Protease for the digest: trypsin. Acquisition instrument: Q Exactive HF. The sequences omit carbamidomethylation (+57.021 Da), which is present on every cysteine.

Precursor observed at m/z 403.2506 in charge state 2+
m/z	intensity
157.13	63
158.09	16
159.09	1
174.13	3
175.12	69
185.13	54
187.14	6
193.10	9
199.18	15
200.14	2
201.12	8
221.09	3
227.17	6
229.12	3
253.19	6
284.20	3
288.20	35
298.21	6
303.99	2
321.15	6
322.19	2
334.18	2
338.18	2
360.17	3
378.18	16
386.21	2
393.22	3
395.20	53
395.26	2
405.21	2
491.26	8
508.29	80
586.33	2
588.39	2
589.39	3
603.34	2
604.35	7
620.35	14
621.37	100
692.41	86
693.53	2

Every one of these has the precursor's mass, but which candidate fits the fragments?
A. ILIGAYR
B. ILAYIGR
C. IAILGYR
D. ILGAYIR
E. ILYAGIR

Candidate C.

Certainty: 99%
Assignments: a2 (157.13) | y1-NH3 (158.09) | y1 (175.12) | b2 (185.13) | GY-CO internal (193.10) | IL-CO internal (199.18) | GY internal (221.09) | IL internal (227.17) | ILG internal (284.20) | b3 (298.21) | y2-NH3 (321.15) | LGY internal (334.18) | y2 (338.18) | y3-NH3 (378.18) | y3 (395.20) | y4-NH3 (491.26) | y4 (508.29) | y5-NH3 (604.35) | y5 (621.37) | y6 (692.41)